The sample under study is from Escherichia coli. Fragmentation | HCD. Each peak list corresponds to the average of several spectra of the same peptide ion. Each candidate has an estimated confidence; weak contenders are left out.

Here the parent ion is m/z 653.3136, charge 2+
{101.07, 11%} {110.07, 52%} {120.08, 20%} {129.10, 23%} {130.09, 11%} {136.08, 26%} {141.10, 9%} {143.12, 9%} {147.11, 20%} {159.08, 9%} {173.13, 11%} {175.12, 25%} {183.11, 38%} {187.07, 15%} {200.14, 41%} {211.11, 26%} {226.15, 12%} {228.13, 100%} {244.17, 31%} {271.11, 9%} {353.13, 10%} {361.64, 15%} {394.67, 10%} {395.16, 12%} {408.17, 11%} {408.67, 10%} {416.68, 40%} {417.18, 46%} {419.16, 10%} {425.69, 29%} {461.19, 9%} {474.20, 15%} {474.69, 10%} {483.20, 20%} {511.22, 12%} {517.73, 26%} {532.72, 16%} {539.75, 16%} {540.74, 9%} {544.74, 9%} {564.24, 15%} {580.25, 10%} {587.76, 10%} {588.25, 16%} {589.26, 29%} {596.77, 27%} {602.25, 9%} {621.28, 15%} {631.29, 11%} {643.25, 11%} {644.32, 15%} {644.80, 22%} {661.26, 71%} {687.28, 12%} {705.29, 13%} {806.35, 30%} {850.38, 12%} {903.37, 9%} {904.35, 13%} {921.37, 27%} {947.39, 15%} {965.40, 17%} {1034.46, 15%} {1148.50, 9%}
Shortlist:
1) LNIDQNPGTAPK and a potassium ion in place of a proton (+37.956 Da), position not fixed by the fragments (highly likely, 90%)
From protein: Thioredoxin 1 (trxA, P0AA25) | Organism: Escherichia coli
Marked peaks:
147.11: y1
244.17: y2
965.40: y9
483.20: y9²⁺
539.75: y10²⁺
596.77: y11²⁺
228.13: b2
129.10: y1-H2O
130.09: y1-NH3
226.15: y2-H2O
947.39: y9-H2O
474.20: y9-H2O²⁺
474.69: y9-NH3²⁺
587.76: y11-H2O²⁺
588.25: y11-NH3²⁺
211.11: b2-NH3
200.14: a2
644.32: parent-H2O²⁺
644.80: parent-NH3²⁺
101.07: Q immonium